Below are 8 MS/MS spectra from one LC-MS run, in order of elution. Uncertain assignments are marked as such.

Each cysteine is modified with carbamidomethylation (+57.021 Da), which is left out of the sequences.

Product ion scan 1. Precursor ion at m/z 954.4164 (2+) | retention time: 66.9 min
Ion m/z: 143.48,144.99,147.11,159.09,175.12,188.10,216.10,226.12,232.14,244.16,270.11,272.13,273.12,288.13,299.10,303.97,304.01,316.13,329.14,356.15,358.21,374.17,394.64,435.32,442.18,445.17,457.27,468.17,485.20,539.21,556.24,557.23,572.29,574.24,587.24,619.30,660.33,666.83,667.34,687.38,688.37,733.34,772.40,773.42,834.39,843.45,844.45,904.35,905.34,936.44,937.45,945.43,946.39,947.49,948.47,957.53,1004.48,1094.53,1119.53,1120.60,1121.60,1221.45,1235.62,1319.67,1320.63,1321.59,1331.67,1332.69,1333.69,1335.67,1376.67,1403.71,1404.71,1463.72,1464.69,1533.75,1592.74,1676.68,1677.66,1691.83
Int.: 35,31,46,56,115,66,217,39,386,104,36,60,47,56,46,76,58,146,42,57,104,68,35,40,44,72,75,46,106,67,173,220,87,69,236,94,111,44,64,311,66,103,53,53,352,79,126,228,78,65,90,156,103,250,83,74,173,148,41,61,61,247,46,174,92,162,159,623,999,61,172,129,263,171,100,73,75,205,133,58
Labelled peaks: 175.12 y1, 232.14 y2, 272.13 b2, 587.24 b5, 687.38 y7, 904.35 b8, 1004.48 y10, 1221.45 b11, 1321.59 y13, 1676.68 b16
What it could be:
  RDAEDAMDAMDGAVLDGR (probable, 90%)
Probable second peptide in the scan: NTGTEAPDYLATVDVNPK [z=2] - 147.11 y1, 216.10 b2, 244.16 y2, 273.12 b3, 358.21 y3, 374.17 b4, 457.27 y4, 843.45 y8

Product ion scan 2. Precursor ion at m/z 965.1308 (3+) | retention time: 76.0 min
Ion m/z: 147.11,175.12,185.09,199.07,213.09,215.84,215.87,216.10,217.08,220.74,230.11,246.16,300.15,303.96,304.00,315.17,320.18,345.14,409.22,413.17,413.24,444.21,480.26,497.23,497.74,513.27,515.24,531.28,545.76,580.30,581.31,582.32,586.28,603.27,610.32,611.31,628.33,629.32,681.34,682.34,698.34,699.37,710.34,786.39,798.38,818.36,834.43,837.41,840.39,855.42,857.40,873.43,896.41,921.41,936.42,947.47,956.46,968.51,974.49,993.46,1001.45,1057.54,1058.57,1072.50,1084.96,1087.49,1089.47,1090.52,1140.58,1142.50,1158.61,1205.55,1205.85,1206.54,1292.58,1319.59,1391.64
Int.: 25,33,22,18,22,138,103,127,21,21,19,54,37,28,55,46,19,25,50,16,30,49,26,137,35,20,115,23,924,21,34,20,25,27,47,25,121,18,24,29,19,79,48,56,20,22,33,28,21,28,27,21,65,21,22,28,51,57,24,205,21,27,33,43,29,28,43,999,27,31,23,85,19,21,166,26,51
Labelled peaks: 175.12 y1, 185.09 internal DP-28, 199.07 b2-17, 213.09 internal DP, 216.10 b2, 217.08 internal SE, 230.11 internal TQ, 246.16 y2, 300.15 internal VEA, 315.17 b3, 345.14 internal QSE, 409.22 y3, 413.24 internal VEAI, 444.21 b4, 480.26 y4, 497.23 y9^2+, 515.24 b5, 545.76 y10^2+, 581.31 y5, 603.27 y11^2+, 610.32 b6-18, 611.31 b6-17, 628.33 b6, 682.34 b7-17, 699.37 b7, 710.34 y6, 786.39 b8, 855.42 b9-18, 873.43 b9, 896.41 y8, 968.51 b10-18, 993.46 y9, 1057.54 b11, 1072.50 y10-18, 1090.52 y10, 1140.58 b12-18, 1158.61 b12, 1205.55 y11, 1292.58 y12, 1391.64 y13
What it could be:
  SQVEAIASSLATQSEVSDPPGEETAYAR (secure, 99%)

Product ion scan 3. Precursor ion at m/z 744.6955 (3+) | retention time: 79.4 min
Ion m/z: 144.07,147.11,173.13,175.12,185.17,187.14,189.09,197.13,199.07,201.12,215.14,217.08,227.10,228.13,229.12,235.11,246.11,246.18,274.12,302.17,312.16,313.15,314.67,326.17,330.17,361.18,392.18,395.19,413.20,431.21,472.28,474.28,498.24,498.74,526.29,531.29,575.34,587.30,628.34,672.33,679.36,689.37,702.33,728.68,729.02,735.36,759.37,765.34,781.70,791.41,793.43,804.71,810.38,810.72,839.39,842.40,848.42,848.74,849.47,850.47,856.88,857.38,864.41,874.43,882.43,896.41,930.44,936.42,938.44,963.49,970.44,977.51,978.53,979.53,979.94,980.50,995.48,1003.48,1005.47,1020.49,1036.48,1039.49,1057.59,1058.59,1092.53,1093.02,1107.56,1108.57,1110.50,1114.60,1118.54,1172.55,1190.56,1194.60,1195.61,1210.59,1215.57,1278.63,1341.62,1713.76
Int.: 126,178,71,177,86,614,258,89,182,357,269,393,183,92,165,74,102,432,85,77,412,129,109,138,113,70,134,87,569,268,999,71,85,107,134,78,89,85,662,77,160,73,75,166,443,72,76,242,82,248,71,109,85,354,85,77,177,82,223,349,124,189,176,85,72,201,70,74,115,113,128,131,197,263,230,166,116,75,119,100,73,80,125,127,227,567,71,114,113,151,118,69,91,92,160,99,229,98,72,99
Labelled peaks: 175.12 y1, 201.12 a2, 229.12 b2, 314.67 y6^2+, 361.18 y3, 392.18 b3, 531.29 y5, 628.34 y6, 759.37 b7-18, 791.41 y7, 938.44 y8, 977.51 b9, 1039.49 y9, 1341.62 y13
What it could be:
  DLYANTVLSGGTTM[+15.9949]YPGIADR isolated at M+1 (probable, 90%)

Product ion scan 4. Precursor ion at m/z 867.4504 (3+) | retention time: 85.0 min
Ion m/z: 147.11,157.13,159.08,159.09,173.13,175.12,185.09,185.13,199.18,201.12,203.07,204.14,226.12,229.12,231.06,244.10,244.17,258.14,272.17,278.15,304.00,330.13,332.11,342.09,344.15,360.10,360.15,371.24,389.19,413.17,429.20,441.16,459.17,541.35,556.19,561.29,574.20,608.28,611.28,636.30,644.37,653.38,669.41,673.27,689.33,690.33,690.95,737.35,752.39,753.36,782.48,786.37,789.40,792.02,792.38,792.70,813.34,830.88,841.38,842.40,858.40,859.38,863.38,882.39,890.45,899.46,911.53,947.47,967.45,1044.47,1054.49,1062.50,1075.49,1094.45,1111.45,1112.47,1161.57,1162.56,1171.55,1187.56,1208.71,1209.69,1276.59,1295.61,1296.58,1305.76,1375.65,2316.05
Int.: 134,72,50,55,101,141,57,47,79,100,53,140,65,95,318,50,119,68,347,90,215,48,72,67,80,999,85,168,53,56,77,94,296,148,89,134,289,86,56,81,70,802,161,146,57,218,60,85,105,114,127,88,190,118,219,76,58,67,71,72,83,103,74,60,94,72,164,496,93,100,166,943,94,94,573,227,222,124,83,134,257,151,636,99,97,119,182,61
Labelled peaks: 157.13 a2, 175.12 y1, 185.13 b2, 272.17 y2, 371.24 y3, 541.35 y5, 611.28 internal PPNTSN, 653.38 y12^2+, 669.41 y6, 782.48 y7, 911.53 y8, 1162.56 b12-18, 1208.71 y11, 1295.61 b13, 1305.76 y12
What it could be:
  AIPPNTSNAAENDPPTVELQGLVPR (probable, 90%)

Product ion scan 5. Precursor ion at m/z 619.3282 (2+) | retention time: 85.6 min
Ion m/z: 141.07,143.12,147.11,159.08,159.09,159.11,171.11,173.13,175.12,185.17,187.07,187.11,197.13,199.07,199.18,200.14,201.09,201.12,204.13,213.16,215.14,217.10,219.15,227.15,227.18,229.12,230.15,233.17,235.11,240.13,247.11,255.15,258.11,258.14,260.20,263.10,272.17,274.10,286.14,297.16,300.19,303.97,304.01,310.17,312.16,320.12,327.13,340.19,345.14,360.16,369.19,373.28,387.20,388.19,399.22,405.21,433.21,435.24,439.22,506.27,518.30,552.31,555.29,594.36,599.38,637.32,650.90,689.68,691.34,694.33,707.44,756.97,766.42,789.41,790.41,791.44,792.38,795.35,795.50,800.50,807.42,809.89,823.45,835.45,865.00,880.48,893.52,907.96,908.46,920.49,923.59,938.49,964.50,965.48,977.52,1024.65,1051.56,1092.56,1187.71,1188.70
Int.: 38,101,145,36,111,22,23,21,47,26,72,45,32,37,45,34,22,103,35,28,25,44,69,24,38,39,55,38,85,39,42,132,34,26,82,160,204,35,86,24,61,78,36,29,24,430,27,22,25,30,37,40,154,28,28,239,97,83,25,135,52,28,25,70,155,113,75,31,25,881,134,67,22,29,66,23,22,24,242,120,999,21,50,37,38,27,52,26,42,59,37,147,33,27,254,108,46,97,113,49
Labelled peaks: 147.11 y1, 159.09 Imm-W, 272.17 a2, 310.17 y2, 387.20 a3, 439.22 y3, 552.31 y4, 766.42 y6, 823.45 y7, 938.49 y8, 1051.56 y9
What it could be:
  WLDGTLLEYK (probable, 90%)
Probable second peptide in the scan: FDGILGMAYPR [z=2] - 175.12 y1, 263.10 b2, 320.12 b3, 433.21 b4, 435.24 y3, 506.27 y4, 694.33 y6, 807.42 y7, 977.52 y9

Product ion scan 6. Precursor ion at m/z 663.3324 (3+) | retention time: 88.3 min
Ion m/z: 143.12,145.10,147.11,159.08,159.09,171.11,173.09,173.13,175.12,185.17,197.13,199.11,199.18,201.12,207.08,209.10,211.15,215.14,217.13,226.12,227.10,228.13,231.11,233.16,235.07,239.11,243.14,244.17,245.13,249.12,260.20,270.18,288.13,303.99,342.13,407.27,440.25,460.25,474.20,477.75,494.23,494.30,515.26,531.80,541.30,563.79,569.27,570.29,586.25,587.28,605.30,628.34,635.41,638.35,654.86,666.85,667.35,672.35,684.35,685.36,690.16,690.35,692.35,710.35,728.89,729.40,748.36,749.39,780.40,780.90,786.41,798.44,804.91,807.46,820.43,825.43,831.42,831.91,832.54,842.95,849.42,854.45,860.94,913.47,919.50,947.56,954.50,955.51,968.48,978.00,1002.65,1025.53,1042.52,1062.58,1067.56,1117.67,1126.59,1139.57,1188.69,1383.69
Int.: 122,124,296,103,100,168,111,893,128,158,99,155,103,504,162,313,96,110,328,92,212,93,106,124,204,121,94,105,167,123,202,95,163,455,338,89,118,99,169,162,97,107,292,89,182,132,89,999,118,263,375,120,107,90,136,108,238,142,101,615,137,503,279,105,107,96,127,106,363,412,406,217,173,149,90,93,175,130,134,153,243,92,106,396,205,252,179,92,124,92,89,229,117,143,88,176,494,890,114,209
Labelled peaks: 147.11 y1, 207.08 a2, 235.07 b2, 249.12 y5-18^2+, 342.13 internal PED, 474.20 b5-18, 515.26 y5, 541.30 b6-64, 570.29 y11^2+, 586.25 internal PFPED, 587.28 b6-18, 605.30 b6, 628.34 y6, 638.35 b7-64, 667.35 y7-18, 684.35 b7-18, 685.36 y7, 692.35 y13^2+, 798.44 y8, 849.42 b8, 913.47 y9, 1042.52 y10, 1139.57 y11, 1383.69 y13
What it could be:
  M[+15.9949]SGSLLPFPEDLGISSHGK (secure, 99%)
Probable second peptide in the scan: HADGIAVVGVFLK [z=2] - 209.10 b2, 260.20 y2, 407.27 y3, 820.43 b9, 919.50 b10, 1117.67 y11

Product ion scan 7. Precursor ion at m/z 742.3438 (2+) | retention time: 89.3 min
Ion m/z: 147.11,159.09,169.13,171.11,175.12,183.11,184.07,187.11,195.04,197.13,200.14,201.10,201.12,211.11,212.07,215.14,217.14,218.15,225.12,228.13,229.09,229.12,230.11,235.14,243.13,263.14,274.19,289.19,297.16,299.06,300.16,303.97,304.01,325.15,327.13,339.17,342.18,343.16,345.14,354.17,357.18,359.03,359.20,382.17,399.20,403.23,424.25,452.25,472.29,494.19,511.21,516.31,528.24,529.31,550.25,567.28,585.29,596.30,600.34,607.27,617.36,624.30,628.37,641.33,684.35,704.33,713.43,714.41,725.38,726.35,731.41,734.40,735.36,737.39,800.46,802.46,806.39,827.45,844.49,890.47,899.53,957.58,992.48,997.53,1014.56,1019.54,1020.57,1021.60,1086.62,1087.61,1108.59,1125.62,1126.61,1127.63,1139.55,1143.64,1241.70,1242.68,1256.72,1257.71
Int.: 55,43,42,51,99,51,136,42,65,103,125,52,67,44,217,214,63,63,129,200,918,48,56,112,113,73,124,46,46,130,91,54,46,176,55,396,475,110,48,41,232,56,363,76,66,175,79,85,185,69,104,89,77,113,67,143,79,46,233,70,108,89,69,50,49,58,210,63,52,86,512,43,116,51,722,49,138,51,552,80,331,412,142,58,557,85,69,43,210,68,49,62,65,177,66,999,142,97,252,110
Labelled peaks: 159.09 Imm-W, 175.12 y1, 327.13 b3-18, 345.14 b3, 735.36 y6, 806.39 y7, 992.48 y8, 1139.55 y9
What it could be:
  DTQFWAGWYGPR (probable, 90%)
Probable second peptide in the scan: ELNLDVSIQLPSR [z=2] - 243.13 b2, 357.18 b3, 359.20 y3, 472.29 y4, 585.29 b5, 600.34 y5, 684.35 b6, 713.43 y6, 800.46 y7, 899.53 y8, 1014.56 y9, 1125.62 b10

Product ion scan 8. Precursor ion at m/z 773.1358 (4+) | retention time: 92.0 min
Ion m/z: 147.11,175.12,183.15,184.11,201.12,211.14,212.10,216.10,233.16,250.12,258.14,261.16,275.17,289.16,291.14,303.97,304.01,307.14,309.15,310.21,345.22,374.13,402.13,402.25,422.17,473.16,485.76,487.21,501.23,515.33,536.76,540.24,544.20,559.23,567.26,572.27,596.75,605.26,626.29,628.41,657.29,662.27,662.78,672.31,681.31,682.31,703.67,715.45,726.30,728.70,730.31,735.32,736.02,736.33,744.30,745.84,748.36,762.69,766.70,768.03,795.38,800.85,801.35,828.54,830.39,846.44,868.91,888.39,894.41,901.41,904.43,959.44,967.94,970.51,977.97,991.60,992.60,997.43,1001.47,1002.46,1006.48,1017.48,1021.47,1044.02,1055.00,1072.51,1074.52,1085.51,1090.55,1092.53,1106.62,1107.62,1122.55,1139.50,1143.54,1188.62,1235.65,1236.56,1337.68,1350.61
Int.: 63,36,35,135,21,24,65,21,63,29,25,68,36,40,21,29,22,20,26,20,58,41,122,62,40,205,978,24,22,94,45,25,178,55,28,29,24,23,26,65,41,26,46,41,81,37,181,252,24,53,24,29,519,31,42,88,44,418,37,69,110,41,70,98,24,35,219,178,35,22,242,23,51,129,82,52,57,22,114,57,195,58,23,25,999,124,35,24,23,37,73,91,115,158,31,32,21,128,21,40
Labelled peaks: 175.12 y1, 233.16 a2, 261.16 b2, 846.44 b8, 894.41 y15^2+, 959.44 y16-17^2+, 967.94 y16^2+, 1017.48 y17^2+, 1122.55 y19^2+
What it could be:
  IFVGDSQVPIVFENTDLHSYVVM[+15.9949]NHGR (uncertain, 60%)

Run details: Source organism: Bos taurus. The sample: material: testes parenchyma. Digest: trypsin. Acquisition: HCD on Q Exactive.